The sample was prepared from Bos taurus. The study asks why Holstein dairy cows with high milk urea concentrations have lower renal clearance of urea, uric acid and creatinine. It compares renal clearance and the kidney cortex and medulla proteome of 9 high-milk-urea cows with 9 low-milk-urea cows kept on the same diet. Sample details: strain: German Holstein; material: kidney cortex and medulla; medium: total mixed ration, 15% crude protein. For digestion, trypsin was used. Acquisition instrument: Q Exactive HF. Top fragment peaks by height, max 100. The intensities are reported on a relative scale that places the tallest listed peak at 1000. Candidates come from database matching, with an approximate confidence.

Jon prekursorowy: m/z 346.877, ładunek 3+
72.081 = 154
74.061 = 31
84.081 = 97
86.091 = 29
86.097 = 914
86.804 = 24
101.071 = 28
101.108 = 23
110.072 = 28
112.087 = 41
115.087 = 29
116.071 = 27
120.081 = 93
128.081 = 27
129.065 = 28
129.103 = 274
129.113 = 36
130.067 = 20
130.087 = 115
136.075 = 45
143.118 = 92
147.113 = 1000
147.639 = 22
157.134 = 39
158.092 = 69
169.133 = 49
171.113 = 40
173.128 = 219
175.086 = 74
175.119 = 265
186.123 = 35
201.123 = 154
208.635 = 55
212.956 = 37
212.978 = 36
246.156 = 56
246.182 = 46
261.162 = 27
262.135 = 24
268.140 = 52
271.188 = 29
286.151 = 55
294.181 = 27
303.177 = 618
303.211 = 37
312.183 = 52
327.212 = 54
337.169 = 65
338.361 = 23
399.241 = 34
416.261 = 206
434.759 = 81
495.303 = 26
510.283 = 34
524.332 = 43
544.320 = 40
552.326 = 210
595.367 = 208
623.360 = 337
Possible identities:
- GIRPAGALGAR (near certain)
Modifications: none
Explained intensity: 54%
Bond coverage: 8 of 10
Protein: Protoporphyrinogen oxidase (PPOX, P56602)
Protein positions: 60-70
Assignments: 86.097 -> L/I immonium, 101.071 -> internal-AG-CO, 112.087 -> R-NH3 immonium, 129.065 -> internal-AG, 129.113 -> R immonium, 143.118 -> a2, 158.092 -> y1-NH3, 171.113 -> b2, 175.119 -> y1, 208.635 -> y4^2, 246.156 -> y2, 286.151 -> y3-NH3, 303.177 -> y3, 312.183 -> b7^2, 327.212 -> b3, 416.261 -> y4, 434.759 -> y9^2, 495.303 -> b5, 524.332 -> a6, 544.320 -> y6, 552.326 -> b6, 595.367 -> a7, 623.360 -> b7